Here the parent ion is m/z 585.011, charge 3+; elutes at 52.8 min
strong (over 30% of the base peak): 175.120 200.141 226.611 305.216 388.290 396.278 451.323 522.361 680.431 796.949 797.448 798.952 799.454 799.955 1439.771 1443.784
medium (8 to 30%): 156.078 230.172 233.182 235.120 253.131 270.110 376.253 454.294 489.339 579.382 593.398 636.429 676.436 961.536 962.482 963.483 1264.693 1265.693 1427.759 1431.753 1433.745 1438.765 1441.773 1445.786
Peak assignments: {"175.120": "y1", "396.278": "y4 2+", "1264.693": "y9", "376.253": "b1", "489.339": "b2", "962.482": "b7", "305.216": "whole tag", "963.483": "b7 13C", "1265.693": "y9 13C"}
Suggested sequence: (tmtpro)-ALGGEDDLAK(tmtpro)R (90%)
Modifications: a TMTpro tag on the N-terminus and a TMTpro tag on K10; Chemical formula: C63[13C]14H131N17[15N]4O24; Theoretical neutral mass: 1752.0027 Da; Intensity explained: 19%; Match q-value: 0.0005; Taxon: Mus musculus; Measured neutral mass: 1752.011 Da; Stretches of unproven order: G3-D7, L8-K10

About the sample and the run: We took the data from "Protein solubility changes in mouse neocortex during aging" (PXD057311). This one is from Mus musculus. Conditions of this sample: run type: fraction series; material: neocortex; fraction: basic pH fraction 64. enzyme=trypsin. Spectra were recorded on Orbitrap Exploris 480 using HCD fragmentation.